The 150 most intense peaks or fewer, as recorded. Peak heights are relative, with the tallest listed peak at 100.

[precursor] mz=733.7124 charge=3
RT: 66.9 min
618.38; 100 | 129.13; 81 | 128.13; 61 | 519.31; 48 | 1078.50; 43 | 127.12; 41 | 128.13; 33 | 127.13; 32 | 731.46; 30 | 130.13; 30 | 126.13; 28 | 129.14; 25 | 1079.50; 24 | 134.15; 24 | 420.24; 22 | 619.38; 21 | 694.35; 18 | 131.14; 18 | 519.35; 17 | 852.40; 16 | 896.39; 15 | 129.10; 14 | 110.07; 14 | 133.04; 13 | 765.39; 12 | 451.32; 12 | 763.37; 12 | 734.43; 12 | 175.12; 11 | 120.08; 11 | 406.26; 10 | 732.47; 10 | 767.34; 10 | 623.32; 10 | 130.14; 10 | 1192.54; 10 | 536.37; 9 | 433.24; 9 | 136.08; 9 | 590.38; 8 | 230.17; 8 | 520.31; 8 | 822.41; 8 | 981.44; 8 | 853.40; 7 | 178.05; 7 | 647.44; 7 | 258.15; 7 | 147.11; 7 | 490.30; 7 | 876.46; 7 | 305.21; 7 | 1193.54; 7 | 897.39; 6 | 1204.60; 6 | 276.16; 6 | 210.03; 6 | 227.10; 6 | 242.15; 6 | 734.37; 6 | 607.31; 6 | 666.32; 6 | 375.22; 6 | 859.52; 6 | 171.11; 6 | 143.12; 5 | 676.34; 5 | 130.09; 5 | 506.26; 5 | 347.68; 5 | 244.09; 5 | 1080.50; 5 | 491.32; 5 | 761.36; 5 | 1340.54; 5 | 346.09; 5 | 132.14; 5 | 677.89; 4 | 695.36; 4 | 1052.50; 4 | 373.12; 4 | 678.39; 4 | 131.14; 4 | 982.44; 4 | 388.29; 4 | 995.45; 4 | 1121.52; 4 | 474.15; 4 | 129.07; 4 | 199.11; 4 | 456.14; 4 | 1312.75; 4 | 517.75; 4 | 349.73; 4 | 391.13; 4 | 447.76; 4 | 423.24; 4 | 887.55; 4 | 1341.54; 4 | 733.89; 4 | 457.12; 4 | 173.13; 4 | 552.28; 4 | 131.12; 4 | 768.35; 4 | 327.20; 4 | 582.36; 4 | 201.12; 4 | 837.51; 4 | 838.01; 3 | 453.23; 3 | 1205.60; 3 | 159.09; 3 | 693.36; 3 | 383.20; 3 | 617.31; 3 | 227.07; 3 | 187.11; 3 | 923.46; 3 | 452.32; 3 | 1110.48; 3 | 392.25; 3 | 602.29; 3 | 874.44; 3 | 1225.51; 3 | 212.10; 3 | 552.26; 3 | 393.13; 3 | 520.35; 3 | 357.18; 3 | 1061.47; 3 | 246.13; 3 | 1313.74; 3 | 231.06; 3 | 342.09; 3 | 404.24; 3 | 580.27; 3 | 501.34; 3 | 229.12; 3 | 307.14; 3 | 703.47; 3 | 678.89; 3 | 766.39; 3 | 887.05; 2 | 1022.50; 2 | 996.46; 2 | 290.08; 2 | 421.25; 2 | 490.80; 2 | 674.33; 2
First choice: TIK(tmtpro)C(cam)SLNPEWNETFR
Confidence in the match: 99%
Molecular formula: C91[13C]7H152N24[15N]2O29S; Calculated monoisotopic mass: 2198.1115 Da; Share of listed intensity explained: 42%; Bonds covered: 11 of 14; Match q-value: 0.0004; From protein: Protein kinase C beta type (Prkcb, P68404); Position in protein: 214-228
Annotated peaks: 129.13 is tag reporter; 128.13 is tag reporter; 1078.50 is y8; 127.12 is tag reporter; 128.13 is tag reporter; 127.13 is tag reporter; 130.13 is tag reporter; 126.13 is tag reporter; 129.14 is tag reporter; 1079.50 is y8+i; 134.15 is tag reporter; 131.14 is tag reporter; 852.40 is y6; 133.04 is imm(C(cam)); 175.12 is y1; 120.08 is imm(F); 130.14 is tag reporter; 1192.54 is y9; 981.44 is y7; 853.40 is y6+i; 647.44 is b3; 305.21 is tag ion; 1193.54 is y9+i; 666.32 is y5; 1080.50 is y8+2i; 132.14 is tag reporter; 131.14 is tag reporter; 982.44 is y7+i; 447.76 is b5(2+); 423.24 is y3; 552.28 is y4; 159.09 is imm(W); 1061.47 is y8-NH3; 404.24 is b4(2+)

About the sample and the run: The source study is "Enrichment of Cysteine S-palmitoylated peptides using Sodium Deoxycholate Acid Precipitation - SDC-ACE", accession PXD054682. Species in the dataset: Acyrthosiphon pisum and Mus musculus. Sample conditions: material: tissue membrane protein fraction (pooled TMT mix of six tissues); tmt channels: kidney, heart, brain, liver, brown adipose tissue, white adipose tissue (2 replicates each), tissue mixture; extract: SDC-ACE enriched de-palmitoylated peptides; method: TMTpro labelling, high pH RP fractionation, Orbitrap Exploris 480, HCD; fraction: high pH fraction 05. enzyme=trypsin. Fragmentation used: HCD.